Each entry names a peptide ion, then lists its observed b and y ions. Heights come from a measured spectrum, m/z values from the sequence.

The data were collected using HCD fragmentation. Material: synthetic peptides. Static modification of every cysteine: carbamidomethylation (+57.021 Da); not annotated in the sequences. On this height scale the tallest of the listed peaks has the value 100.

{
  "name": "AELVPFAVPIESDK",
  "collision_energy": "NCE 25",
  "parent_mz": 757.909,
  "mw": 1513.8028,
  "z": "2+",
  "mz": [201.0870, 314.1711, 413.2395, 551.7926, 601.3268, 688.3512, 728.3978, 787.4196, 827.4662, 858.4567, 1005.5251, 1102.5779, 1201.6464],
  "height": [10, 51, 19, 31, 5, 12, 2, 3, 1, 4, 3, 100, 2],
  "ann": ["b2", "b3", "b4", "y10^2", "y11^2", "y6", "b7", "y7", "b8", "y8", "y9", "y10", "y11"]
}

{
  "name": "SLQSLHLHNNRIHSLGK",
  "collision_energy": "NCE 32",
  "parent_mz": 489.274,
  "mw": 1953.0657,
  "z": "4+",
  "mz": [147.1128, 201.1234, 204.1343, 317.2183, 329.1819, 404.2504, 458.7536, 475.9323, 513.6270, 519.7938, 541.3093, 542.6376, 585.3238, 588.3232, 623.0185, 644.8653, 713.3947, 769.9368, 775.9186, 813.4528, 1038.5803],
  "height": [35, 60, 60, 15, 15, 25, 10, 75, 25, 30, 15, 95, 60, 95, 10, 100, 65, 30, 5, 35, 10],
  "ann": ["y1", "b2", "y2", "y3", "b3", "y4", "b8^2", "y12^3", "y13^3", "y9^2", "y5", "y14^3", "y15^3", "y10^2", "y16^3", "y11^2", "y12^2", "y13^2", "b13^2", "y14^2", "y9"]
}

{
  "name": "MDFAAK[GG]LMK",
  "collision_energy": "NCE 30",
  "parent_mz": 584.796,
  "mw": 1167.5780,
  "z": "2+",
  "mz": [147.1128, 247.0747, 278.1533, 391.2374, 394.1431, 461.7626, 465.1802, 519.2761, 536.2173, 633.3752, 704.4124, 775.4495, 778.3552, 891.4393, 922.5179, 1022.4798, 1037.5448],
  "height": [31, 85, 22, 18, 36, 25, 7, 6, 5, 34, 100, 93, 4, 8, 89, 2, 73],
  "ann": ["y1", "b2", "y2", "y3", "b3", "y7^2", "b4", "y8^2", "b5", "y4", "y5", "y6", "b6", "b7", "y7", "b8", "y8"]
}

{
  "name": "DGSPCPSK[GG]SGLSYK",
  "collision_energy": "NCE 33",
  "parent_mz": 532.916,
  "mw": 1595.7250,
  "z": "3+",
  "mz": [147.1128, 173.0557, 260.0877, 310.1761, 327.6765, 397.2082, 448.7455, 492.2614, 510.2922, 517.1711, 540.7878, 567.3137, 620.8032, 654.3457, 669.3295, 712.8456, 896.4836, 983.5156, 1080.5684, 1240.5990],
  "height": [22, 61, 33, 19, 2, 32, 5, 7, 13, 4, 66, 35, 30, 82, 85, 8, 11, 15, 100, 6],
  "ann": ["y1", "b2", "b3", "y2", "y6^2", "y3", "y7^2", "y8^2", "y4", "b5", "y9^2", "y5", "y10^2", "y6", "y11^2", "y12^2", "y7", "y8", "y9", "y10"]
}